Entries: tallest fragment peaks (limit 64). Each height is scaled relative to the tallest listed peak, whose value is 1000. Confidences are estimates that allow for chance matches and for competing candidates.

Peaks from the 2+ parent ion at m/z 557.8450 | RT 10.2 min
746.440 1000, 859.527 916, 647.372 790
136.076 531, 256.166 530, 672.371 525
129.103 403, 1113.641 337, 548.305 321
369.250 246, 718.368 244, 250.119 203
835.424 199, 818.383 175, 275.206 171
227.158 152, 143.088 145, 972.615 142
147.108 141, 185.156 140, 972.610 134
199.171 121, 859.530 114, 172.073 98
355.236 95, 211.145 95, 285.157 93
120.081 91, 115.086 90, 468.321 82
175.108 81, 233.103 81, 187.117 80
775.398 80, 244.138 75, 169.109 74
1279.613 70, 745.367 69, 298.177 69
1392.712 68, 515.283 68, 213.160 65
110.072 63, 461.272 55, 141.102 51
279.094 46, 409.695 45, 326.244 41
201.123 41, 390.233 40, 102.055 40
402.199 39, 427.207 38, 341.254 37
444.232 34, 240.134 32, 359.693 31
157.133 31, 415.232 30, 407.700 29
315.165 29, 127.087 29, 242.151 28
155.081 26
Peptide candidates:
1) AAILVVSADKK - almost certain
Molecular formula: C50H91N13O15 | Monoisotopic mass: 1113.6758 Da | Error: -0.3 ppm | Explained intensity: 50% | Cleavages seen: 8 of 10 | Observed mass: 1113.675 Da | Order not fixed by the main ion series: none
Explained peaks: 115.086: a2, 129.103: y1-H2O, 213.160: int LV, 256.166: b3, 275.206: y2, 315.165: int ADK, 326.244: int ILV, 341.254: a4, 369.250: b4, 390.233: y3, 402.199: int SADK, 461.272: y4, 468.321: b5, 548.305: y5, 647.372: y6, 746.440: y7, 859.527: y8, 972.610: y9

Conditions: The peptides come from proteins digested with trypsin.